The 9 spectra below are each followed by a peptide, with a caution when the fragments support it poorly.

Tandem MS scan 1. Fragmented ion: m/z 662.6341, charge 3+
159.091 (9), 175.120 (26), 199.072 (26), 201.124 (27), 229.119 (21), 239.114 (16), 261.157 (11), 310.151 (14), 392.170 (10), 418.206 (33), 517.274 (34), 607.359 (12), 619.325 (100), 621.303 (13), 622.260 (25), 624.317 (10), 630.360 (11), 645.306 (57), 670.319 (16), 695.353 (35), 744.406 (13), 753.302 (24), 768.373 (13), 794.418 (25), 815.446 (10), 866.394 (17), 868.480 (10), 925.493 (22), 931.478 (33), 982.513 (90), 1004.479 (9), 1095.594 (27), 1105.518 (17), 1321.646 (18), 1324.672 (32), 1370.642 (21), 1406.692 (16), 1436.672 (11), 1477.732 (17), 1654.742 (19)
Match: QAMSMDFGWHVAAQSYR isolated at M+1
Estimated probability: 99%
PTMs: none
Explained intensity: 20%
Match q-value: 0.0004
Peaks accounted for: 159.09 -> immonium W, 175.12 -> y1, 624.32 -> y5, 695.35 -> y6, 794.42 -> y7, 931.48 -> y8, 1321.65 -> y11, 1436.67 -> y12, 1654.74 -> y14

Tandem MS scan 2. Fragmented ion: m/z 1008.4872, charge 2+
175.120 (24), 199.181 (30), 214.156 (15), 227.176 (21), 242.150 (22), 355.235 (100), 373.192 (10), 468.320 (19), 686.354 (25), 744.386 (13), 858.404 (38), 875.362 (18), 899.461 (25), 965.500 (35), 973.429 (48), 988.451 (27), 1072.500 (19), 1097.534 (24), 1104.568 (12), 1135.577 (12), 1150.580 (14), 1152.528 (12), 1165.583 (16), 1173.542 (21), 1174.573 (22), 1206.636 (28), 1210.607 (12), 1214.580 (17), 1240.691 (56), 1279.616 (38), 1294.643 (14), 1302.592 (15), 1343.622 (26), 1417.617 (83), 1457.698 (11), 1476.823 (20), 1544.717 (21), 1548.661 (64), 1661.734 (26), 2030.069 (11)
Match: LIQLMN[Deamidated]ETVDGDYQTFK
Estimated probability: 99%
PTMs: deamidation on N6
Mass error: +2.0 ppm
Explained intensity: 52%
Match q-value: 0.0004
Peaks accounted for: 199.18 -> a2, 214.16 -> internal IQ-CO, 227.18 -> b2, 242.15 -> internal IQ, 355.24 -> b3, 373.19 -> internal QLM, 468.32 -> b4, 686.35 -> y5, 858.40 -> y7, 973.43 -> y8, 1072.50 -> y9, 1173.54 -> y10, 1302.59 -> y11, 1417.62 -> y12, 1548.66 -> y13, 1661.73 -> y14

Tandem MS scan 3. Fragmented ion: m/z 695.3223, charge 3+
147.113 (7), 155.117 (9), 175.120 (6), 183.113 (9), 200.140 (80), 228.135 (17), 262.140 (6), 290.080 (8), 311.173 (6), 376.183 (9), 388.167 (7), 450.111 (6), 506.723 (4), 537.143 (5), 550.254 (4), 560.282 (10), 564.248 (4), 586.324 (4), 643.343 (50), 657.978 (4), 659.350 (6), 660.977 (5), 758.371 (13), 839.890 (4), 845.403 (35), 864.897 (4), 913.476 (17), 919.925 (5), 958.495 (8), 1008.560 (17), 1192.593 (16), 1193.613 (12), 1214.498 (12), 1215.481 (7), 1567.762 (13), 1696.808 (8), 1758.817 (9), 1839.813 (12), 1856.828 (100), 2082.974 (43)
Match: NIC[Carbamidomethyl]EC[Carbamidomethyl]SKPHISN[Deamidated]GPINDK
Estimated probability: 50%
Runners-up: NIC[Carbamidomethyl]EC[Carbamidomethyl]SKPHISN[Deamidated]GPLNDK - 50%
Peaks accounted for, assuming the first: 147.11 -> y1, 200.14 -> a2, 228.14 -> b2, 262.14 -> y2, 290.08 -> internal C[Carbamidomethyl]E, 376.18 -> y3, 388.17 -> b3, 450.11 -> internal C[Carbamidomethyl]EC[Carbamidomethyl], 537.14 -> internal C[Carbamidomethyl]EC[Carbamidomethyl]S, 586.32 -> y5, 643.34 -> y6, 758.37 -> y7, 839.89 -> y15-H2O²⁺, 845.40 -> y8, 919.93 -> y16-H2O²⁺, 958.50 -> y9, 1192.59 -> y11, 1567.76 -> y14, 1696.81 -> y15, 1839.81 -> y16-NH3, 1856.83 -> y16

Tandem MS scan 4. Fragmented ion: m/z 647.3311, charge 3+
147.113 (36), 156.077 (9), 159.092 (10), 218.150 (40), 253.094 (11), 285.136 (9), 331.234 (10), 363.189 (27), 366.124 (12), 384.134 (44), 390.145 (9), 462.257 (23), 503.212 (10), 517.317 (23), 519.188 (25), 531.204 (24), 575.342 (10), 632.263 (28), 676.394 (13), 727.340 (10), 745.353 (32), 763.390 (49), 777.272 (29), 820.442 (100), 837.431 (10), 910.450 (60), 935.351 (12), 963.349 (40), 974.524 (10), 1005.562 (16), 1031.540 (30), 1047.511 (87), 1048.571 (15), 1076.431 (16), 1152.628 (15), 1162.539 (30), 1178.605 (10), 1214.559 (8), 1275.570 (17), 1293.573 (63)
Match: C[Carbamidomethyl]TQELLFGK[Carbamyl]GSTIVSEK
Estimated probability: 90%
PTMs: carbamidomethylation on C1 and carbamylation on K9
Mass error: -0.3 ppm
Explained intensity: 34%
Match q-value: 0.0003
Peaks accounted for: 147.11 -> y1, 363.19 -> y3, 390.15 -> b3, 462.26 -> y4, 519.19 -> b4, 575.34 -> y5, 676.39 -> y6, 727.34 -> b6-H2O, 745.35 -> b6, 820.44 -> y8, 974.52 -> y9-NH3, 1031.54 -> y10-NH3, 1048.57 -> y10, 1178.61 -> y11-NH3

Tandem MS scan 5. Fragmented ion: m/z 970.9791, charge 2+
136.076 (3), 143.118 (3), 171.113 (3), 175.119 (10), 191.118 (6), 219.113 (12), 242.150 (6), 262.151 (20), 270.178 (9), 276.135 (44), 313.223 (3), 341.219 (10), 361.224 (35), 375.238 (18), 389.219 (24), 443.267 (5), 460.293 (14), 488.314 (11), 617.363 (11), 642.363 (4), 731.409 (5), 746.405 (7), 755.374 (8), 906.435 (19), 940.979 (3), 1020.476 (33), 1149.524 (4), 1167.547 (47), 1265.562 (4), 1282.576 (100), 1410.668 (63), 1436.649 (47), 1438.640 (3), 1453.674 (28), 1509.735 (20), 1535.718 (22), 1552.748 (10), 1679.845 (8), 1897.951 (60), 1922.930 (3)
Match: FAGLVK[Carbamyl]DFNC[Carbamidomethyl]EEIISR
Estimated probability: 90%
PTMs: carbamylation on K6 and carbamidomethylation on C10
Mass error: -1.3 ppm
Explained intensity: 70%
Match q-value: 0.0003
Peaks accounted for: 143.12 -> internal GL-CO, 171.11 -> internal GL, 175.12 -> y1, 191.12 -> a2, 219.11 -> b2, 242.15 -> internal AGL, 262.15 -> y2, 276.14 -> b3, 341.22 -> internal AGLV, 361.22 -> a4, 375.24 -> y3, 389.22 -> b4, 617.36 -> y5, 642.36 -> b6-NH3, 746.41 -> y6, 906.44 -> y7, 1020.48 -> y8, 1167.55 -> y9, 1282.58 -> y10, 1436.65 -> y11-NH3, 1453.67 -> y11, 1535.72 -> y12-NH3, 1552.75 -> y12

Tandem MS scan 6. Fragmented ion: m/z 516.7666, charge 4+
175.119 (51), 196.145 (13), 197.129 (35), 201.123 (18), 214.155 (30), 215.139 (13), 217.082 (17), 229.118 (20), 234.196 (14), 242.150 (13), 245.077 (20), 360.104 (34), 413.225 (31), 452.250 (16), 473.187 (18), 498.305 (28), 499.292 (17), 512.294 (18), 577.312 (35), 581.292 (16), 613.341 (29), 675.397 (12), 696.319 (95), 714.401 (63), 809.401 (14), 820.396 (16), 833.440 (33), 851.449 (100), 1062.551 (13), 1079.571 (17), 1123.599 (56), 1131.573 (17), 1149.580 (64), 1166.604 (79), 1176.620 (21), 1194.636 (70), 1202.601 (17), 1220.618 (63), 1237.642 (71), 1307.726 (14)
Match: QIIDEDLASGK[Carbamyl]HTTVHTR
Estimated probability: 90%
PTMs: carbamylation on K11
Mass error: -1.1 ppm
Explained intensity: 67%
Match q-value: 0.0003
Peaks accounted for: 175.12 -> y1, 201.12 -> internal TV, 214.16 -> a2, 217.08 -> internal DE-CO, 229.12 -> internal ID, 242.15 -> b2, 245.08 -> internal DE, 360.10 -> internal DED, 413.23 -> y3, 452.25 -> b4-H2O, 473.19 -> internal IDED, 512.29 -> y4, 581.29 -> b5-H2O, 613.34 -> y5, 696.32 -> b6-H2O, 809.40 -> b7-H2O, 833.44 -> y7-H2O, 851.45 -> y7, 1062.55 -> y9-NH3, 1079.57 -> y9, 1149.58 -> y10-NH3, 1166.60 -> y10, 1220.62 -> y11-NH3, 1237.64 -> y11

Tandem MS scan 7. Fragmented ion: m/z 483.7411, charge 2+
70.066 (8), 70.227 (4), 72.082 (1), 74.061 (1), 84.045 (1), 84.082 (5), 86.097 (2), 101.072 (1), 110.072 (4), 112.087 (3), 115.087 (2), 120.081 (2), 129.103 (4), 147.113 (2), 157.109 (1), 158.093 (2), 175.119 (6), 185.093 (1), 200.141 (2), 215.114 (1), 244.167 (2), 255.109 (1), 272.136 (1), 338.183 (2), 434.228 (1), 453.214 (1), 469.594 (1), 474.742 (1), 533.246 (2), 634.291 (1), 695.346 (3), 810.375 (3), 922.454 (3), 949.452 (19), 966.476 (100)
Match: RN[Deamidated]NFTTGR
Estimated probability: 90%
PTMs: deamidation on N2
Mass error: -0.3 ppm
Explained intensity: 67%
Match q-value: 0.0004
Peaks accounted for: 74.06 -> immonium T, 112.09 -> immonium R-NH3, 120.08 -> immonium F, 157.11 -> y1-H2O, 158.09 -> y1-NH3, 175.12 -> y1, 215.11 -> y2-NH3, 255.11 -> b2-NH3, 272.14 -> b2, 434.23 -> y4, 474.74 -> precursor-H2O²⁺, 533.25 -> b4, 634.29 -> b5, 695.35 -> y6, 810.38 -> y7, 966.48 -> precursor

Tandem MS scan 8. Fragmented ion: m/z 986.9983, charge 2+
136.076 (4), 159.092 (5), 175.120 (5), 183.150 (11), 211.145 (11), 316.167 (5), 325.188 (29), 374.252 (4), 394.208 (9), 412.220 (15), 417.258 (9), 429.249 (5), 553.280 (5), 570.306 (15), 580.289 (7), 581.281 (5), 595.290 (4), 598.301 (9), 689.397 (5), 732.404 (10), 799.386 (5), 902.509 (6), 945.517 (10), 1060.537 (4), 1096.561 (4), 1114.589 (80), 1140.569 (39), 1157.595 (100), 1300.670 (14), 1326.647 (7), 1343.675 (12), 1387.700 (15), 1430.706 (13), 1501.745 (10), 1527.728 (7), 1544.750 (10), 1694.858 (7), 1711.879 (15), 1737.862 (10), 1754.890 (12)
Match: FAPLNSWPDNVSLDK[Carbamyl]AR
Estimated probability: 80%
Peaks accounted for: 159.09 -> immonium W, 175.12 -> y1, 183.15 -> internal PL-CO, 211.15 -> internal PL, 316.17 -> b3, 325.19 -> internal PLN, 412.22 -> internal PLNS, 417.26 -> y3, 429.25 -> b4, 598.30 -> internal PLNSW, 732.40 -> y6, 799.39 -> b7-NH3, 945.52 -> y8, 1060.54 -> y9, 1140.57 -> y10-NH3, 1157.60 -> y10, 1326.65 -> y11-NH3, 1343.68 -> y11, 1430.71 -> y12, 1527.73 -> y13-NH3, 1544.75 -> y13, 1737.86 -> y15-NH3, 1754.89 -> y15

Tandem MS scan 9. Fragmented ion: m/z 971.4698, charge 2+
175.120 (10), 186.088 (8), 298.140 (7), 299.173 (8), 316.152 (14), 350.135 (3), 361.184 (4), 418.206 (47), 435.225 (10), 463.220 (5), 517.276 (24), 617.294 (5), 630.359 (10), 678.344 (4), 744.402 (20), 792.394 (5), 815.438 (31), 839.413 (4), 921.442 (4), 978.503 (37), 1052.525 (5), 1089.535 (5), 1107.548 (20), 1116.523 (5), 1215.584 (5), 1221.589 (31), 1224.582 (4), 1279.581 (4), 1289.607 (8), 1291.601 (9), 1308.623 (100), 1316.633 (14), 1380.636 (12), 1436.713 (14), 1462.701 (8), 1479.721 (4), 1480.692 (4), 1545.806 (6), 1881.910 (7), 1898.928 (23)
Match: GQLYVTYNYTGYPM[Oxidation]VR isolated at M+1
Estimated probability: 85%
PTMs: oxidation on M14
Explained intensity: 15%
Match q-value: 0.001
Peaks accounted for: 175.12 -> y1, 186.09 -> b2, 299.17 -> b3, 839.41 -> y7, 921.44 -> b8-H2O, 1052.53 -> y9-CH4SO, 1116.52 -> y9, 1215.58 -> y10-CH4SO, 1279.58 -> y10, 1316.63 -> y11-CH4SO, 1380.64 -> y11, 1479.72 -> y12

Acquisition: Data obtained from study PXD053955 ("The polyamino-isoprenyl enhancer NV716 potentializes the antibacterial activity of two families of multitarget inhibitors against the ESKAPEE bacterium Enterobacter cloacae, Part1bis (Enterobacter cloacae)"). The material is from Enterobacter cloacae. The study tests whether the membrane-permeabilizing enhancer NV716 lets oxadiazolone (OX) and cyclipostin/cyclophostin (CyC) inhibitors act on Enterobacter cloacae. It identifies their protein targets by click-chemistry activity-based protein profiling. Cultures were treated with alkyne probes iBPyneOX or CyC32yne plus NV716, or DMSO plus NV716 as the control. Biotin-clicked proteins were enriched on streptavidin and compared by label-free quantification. Proteolysis was carried out with trypsin. For these measurements the instrument was Q Exactive Plus. The software merged each recognised isotope cluster into one peak at charge 1.